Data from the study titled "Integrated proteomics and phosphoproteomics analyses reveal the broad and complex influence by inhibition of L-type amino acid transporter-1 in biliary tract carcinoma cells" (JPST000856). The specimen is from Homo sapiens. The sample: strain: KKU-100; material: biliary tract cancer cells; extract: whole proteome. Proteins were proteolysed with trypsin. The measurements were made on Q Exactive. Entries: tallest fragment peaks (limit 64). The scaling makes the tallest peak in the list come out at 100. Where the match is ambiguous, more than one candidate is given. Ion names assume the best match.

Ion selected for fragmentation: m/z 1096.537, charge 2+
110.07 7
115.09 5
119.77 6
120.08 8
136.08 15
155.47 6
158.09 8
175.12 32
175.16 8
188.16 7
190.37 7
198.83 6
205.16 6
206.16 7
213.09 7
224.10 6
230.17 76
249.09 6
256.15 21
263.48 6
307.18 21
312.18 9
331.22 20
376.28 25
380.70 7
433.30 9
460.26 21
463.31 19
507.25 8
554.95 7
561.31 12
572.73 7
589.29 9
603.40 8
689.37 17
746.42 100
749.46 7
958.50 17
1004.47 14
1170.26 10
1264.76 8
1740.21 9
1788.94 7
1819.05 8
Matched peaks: y1 (376.28), y2 (463.31), y5 (746.42), y7 (958.50), b1 (331.22), b2 (460.26), b3 (561.31), b4 (689.37), b7 (1004.47), cleaved tag (230.17)
Proposed peptide: (+229.16)-TETQAEDTEPDPGESK(+229.16), almost certain
Modifications: a TMT 6/10/11-plex tag on the N-terminus and a TMT 6/10/11-plex tag on K16 | Intensity explained: 51% | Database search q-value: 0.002 | Species: Homo sapiens | Neutral mass: 2191.059 Da | Residues whose order the peaks leave open: A5-D7, T8-E9, P10-D11, P12-E14